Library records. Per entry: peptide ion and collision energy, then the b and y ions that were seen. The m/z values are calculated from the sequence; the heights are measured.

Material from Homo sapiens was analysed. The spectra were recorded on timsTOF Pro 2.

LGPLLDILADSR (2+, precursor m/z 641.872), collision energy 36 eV
262.151	42	y2
268.166	14	b3
377.178	22	y3
381.250	11	b4
448.215	21	y4
494.334	17	b5
561.299	64	y5
609.361	11	b6
674.383	37	y6
722.445	11	b7
789.410	100	y7
835.529	10	b8
902.494	91	y8
1015.578	11	y9
1112.631	11	y10
1169.652	15	y11

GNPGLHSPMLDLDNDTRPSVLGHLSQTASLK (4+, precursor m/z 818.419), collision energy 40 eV
326.146	49	b4
492.777	50	y9^2+
502.753	85	b10^2+
519.314	23	y5
521.288	67	y10^2+
576.289	64	b6
627.364	34	y12^2+
647.372	38	y6
663.321	58	b7
719.407	48	y14^2+
734.404	69	y7
847.488	80	y8
847.981	53	y16^2+
891.414	60	b9
905.495	68	y17^2+
962.516	100	y18^2+
1041.569	27	y10
1059.008	51	b20^2+
1076.572	62	y20^2+
1115.550	56	b21^2+
1256.147	47	y23^2+

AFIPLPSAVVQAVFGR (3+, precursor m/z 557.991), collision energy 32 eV
478.277	100	y4
549.314	75	y5
677.373	79	y6
776.441	96	y7
875.510	87	y8

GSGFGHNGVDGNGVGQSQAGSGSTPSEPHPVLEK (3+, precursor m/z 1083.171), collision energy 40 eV
585.361	100	y5
657.274	80	b7
714.295	91	b8
1099.455	24	b12
1160.562	71	y24^2+
1312.567	66	b15

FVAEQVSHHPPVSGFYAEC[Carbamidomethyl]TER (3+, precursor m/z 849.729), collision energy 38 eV
566.780	95	b10^2+
575.282	51	b5
664.841	100	b12^2+
694.282	24	y5
708.357	79	b13^2+
756.843	60	y13^2+
761.383	21	b7
765.320	39	y6
825.372	70	y14^2+
898.442	50	b8
928.383	48	y7
937.418	35	y16^2+
986.952	96	y17^2+
1035.501	84	b9
1050.981	98	y18^2+
1075.451	79	y8
1151.021	57	y20^2+
1318.573	23	y11